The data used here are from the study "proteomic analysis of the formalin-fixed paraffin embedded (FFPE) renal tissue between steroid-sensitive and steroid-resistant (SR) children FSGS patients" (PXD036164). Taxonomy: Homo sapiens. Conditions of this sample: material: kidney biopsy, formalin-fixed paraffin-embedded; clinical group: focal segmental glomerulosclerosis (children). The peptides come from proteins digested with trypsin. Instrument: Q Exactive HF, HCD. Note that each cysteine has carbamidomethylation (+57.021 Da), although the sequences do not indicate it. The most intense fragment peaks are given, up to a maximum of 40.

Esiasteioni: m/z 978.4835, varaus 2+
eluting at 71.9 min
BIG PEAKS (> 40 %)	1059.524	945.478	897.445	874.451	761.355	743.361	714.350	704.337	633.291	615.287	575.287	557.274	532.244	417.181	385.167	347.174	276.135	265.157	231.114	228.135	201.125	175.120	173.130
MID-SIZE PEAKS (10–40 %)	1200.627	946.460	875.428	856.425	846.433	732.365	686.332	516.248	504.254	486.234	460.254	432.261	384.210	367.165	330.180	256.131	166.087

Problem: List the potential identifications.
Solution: AGFALDEGIANPTDAFTVF (99%)

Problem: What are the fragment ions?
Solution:
y8	897.445
b8	761.355
b11	1059.524
b9	874.451
y2	265.157
b3	276.135
b4	347.174
int. PTDAFT	633.291
b10	945.478
b6-18	557.274
int. PTDAF	532.244
b7	704.337
b6	575.287
a5	432.261
b7-18	686.332
b5	460.254
y1	166.087
b9-18	856.425